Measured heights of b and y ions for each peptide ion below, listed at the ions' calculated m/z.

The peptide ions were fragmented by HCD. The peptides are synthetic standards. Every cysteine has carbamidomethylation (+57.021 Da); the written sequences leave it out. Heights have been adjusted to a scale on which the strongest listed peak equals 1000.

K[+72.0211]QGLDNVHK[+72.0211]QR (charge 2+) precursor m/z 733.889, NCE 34
175.119 [133] y1
303.178 [195] y2
329.182 [299] b2
386.203 [188] b3
427.236 [32] y6 2+
484.749 [26] y7 2+
499.287 [34] b4
503.294 [310] y3
569.802 [90] y9 2+
614.314 [26] b5
633.831 [34] y10 2+
640.353 [416] y4
739.421 [121] y5
827.426 [28] b7
853.464 [318] y6
964.485 [88] b8
968.491 [379] y7
1081.575 [117] y8
1138.596 [1000] y9
1164.601 [25] b9
1266.655 [76] y10

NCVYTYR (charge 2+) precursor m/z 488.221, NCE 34
175.119 [317] y1
275.081 [257] b2
301.650 [7] y4 2+
338.182 [136] y2
374.149 [62] b3
431.200 [8] y6 2+
439.230 [286] y3
602.293 [1000] y4
701.362 [574] y5
861.392 [78] y6

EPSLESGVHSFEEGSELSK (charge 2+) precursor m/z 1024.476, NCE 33
147.113 [555] y1
234.145 [1000] y2
347.229 [389] y3
427.219 [418] b4
476.271 [332] y4
563.304 [272] y5
620.325 [468] y6
878.410 [282] y8
911.429 [283] y17 2+
959.955 [533] y18 2+
1112.511 [628] y10
1249.570 [863] y11
1492.691 [479] y14
1621.734 [474] y15

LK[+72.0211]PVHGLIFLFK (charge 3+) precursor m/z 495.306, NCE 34
147.113 [453] y1
294.181 [594] y2
314.207 [496] b2
324.197 [88] b5 2+
352.708 [189] b6 2+
407.265 [78] y3
409.250 [216] b7 2+
465.792 [81] b8 2+
487.795 [1000] y8 2+
510.329 [131] b4
537.329 [131] y9 2+
554.334 [257] y4
585.855 [239] y10 2+
667.418 [145] y5
685.913 [193] y11 2+
704.409 [125] b6
780.502 [83] y6
817.493 [227] b7
837.523 [524] y7
930.577 [160] b8
974.582 [354] y8
1077.646 [260] b9

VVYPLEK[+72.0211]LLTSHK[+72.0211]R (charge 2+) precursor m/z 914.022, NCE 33
175.119 [423] y1
199.144 [621] b2
375.235 [189] y2
512.294 [184] y3
599.326 [322] y4
628.354 [145] y9 2+
684.896 [111] y10 2+
700.374 [614] y5
701.387 [225] b6
733.422 [944] y11 2+
813.458 [698] y6
814.954 [328] y12 2+
926.542 [514] y7
1126.658 [530] y8
1127.671 [358] b9
1255.700 [514] y9
1368.785 [240] y10
1465.837 [1000] y11
1628.901 [158] y12

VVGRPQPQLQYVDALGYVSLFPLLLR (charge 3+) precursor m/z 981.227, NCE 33
175.119 [375] y1
199.144 [79] b2
288.203 [89] y2
412.267 [166] b4
431.748 [105] b8 2+
488.290 [136] b9 2+
552.320 [272] b10 2+
611.424 [555] y5
633.851 [306] b11 2+
637.378 [309] b6
740.899 [163] b13 2+
758.492 [624] y6
776.418 [67] b14 2+
862.489 [170] b8
871.576 [346] y7
943.002 [81] b17 2+
958.608 [983] y8
975.573 [251] b9
1057.677 [541] y9
1103.632 [346] b10
1104.625 [196] y19 2+
1220.740 [294] y10
1266.695 [151] b11
1277.762 [1000] y11
1365.764 [61] b12
1390.846 [155] y12
1480.791 [155] b13
1551.828 [126] b14
1576.910 [67] y14
1721.933 [61] b16

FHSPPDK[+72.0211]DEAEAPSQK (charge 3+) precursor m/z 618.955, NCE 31
147.113 [443] y1
230.132 [237] y4 2+
275.171 [193] y2
285.135 [398] b2
330.172 [137] y6 2+
341.153 [28] b6 2+
362.203 [315] y3
372.167 [360] b3
441.211 [353] b7 2+
459.256 [794] y4
469.219 [90] b4
498.725 [64] b8 2+
530.293 [370] y5
563.246 [141] b9 2+
566.272 [469] b5
587.783 [22] y10 2+
598.765 [9] b10 2+
659.336 [451] y6
663.286 [104] b11 2+
681.299 [135] b6
730.373 [489] y7
742.349 [52] y13 2+
747.331 [55] b13 2+
854.395 [60] y15 2+
859.416 [167] y8
881.415 [1000] b7
974.443 [56] y9
996.442 [117] b8
1125.485 [33] b9
1174.559 [11] y10
1196.522 [40] b10
1289.586 [15] y11
1396.602 [10] b12

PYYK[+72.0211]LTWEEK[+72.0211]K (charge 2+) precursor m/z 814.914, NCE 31
147.113 [683] y1
261.123 [1000] b2
347.229 [460] y2
424.187 [449] b3
476.271 [257] y3
577.282 [13] b8 2+
605.314 [405] y4
624.303 [529] b4
684.856 [71] y9 2+
737.387 [108] b5
741.861 [41] b10 2+
791.393 [430] y5
838.435 [240] b6
892.441 [901] y6
1005.525 [568] y7
1024.514 [205] b7
1153.556 [50] b8
1205.641 [424] y8
1368.705 [607] y9
1531.768 [147] y10

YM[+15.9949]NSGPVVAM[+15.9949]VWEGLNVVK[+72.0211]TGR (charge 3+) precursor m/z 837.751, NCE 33
175.119 [84] y1
232.140 [124] y2
267.156 [5] y4 2+
311.106 [149] b2
316.690 [25] y5 2+
333.188 [253] y3
423.246 [9] y7 2+
425.149 [49] b3
512.181 [55] b4
533.304 [392] y4
569.202 [55] b5
632.373 [512] y5
665.859 [20] y11 2+
731.441 [187] y6
765.324 [205] b7
845.484 [490] y7
864.392 [141] b8
935.429 [109] b9
958.568 [143] y8
1015.589 [1000] y9
1082.464 [94] b10
1144.632 [609] y10
1174.590 [7] y21 2+
1181.533 [103] b11
1330.711 [547] y11
1367.612 [11] b12
1429.780 [150] y12
1553.676 [15] b14
1576.815 [14] y13
1647.852 [11] y14

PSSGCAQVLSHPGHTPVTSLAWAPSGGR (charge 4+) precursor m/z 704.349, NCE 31
175.119 [573] y1
185.092 [499] b2
232.140 [8] y2
237.127 [379] y5 2+
289.162 [69] y3
365.685 [20] y7 2+
376.194 [97] y4
401.204 [42] y8 2+
473.247 [1000] y5
489.176 [22] b5
506.237 [51] b15 3+
544.284 [603] y6
551.786 [15] y11 2+
560.213 [35] b6
601.320 [92] y12 2+
611.288 [24] b12 2+
634.304 [166] b19 3+
671.999 [43] b20 3+
676.685 [48] y20 3+
695.678 [119] b21 3+
700.370 [42] y14 2+
708.328 [69] b14 2+
730.363 [521] y7
757.704 [57] b22 3+
758.852 [69] b15 2+
781.383 [90] b23 3+
787.340 [95] b8
797.410 [36] y16 2+
801.400 [537] y8
856.912 [62] b17 2+
877.435 [25] y26 3+
906.445 [25] y27 3+
907.436 [409] b18 2+
914.466 [46] y18 2+
914.484 [46] y9
950.952 [10] b19 2+
987.456 [28] b10
1001.516 [29] y10
1043.013 [166] b21 2+
1102.564 [113] y11
1124.515 [51] b11
1171.571 [29] b23 2+
1243.621 [31] y24 2+
1298.685 [43] y13
1399.733 [15] y14

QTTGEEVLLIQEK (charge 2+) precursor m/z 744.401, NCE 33
147.113 [488] y1
230.114 [377] b2
276.155 [383] y2
388.183 [122] b4
404.214 [771] y3
517.225 [66] b5
517.298 [1000] y4
630.382 [811] y5
680.372 [92] y12 2+
743.466 [818] y6
745.336 [223] b7
842.535 [521] y7
971.577 [479] y8
1100.620 [143] y9
1157.641 [352] y10
1258.689 [560] y11
1359.737 [87] y12

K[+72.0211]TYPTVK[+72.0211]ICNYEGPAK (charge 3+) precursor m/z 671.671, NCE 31
147.113 [536] y1
218.150 [305] y2
302.171 [177] b2
315.203 [720] y3
372.224 [1000] y4
465.234 [547] b3
481.763 [50] b7 2+
501.267 [352] y5
562.287 [64] b4
663.335 [573] b5
664.330 [698] y6
675.342 [11] b10 2+
675.840 [104] y11 2+
762.403 [430] b6
778.373 [443] y7
821.395 [37] b12 2+
938.404 [18] y8
962.519 [76] b7
1075.603 [17] b8
1350.672 [12] y11

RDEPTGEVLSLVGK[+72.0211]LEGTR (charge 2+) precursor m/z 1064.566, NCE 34
175.119 [634] y1
272.135 [567] b2
276.167 [69] y2
333.188 [804] y3
401.178 [1000] b3
575.315 [121] y5
785.342 [255] b7
832.452 [214] y7
931.521 [172] y8
997.495 [76] b9
1044.605 [114] y9
1131.637 [171] y10
1197.611 [285] b11
1244.721 [175] y11
1296.679 [335] b12
1343.789 [320] y12
1353.701 [187] b13
1529.853 [145] y14
1553.817 [148] b14
1727.954 [852] y16
1795.944 [296] b16
1856.996 [286] y17
1972.023 [184] y18

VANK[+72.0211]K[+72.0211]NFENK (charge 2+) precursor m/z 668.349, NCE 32
147.113 [902] y1
171.113 [861] b2
261.156 [861] y2
285.156 [464] b3
400.219 [9] b6 2+
485.272 [303] b4
526.275 [248] y7 2+
537.267 [441] y4
538.275 [131] b8 2+
583.296 [362] y8 2+
595.296 [43] b9 2+
685.388 [29] b5
799.431 [48] b6
851.426 [1000] y6
946.499 [77] b7
1051.542 [300] y7
1165.585 [429] y8
1236.622 [113] y9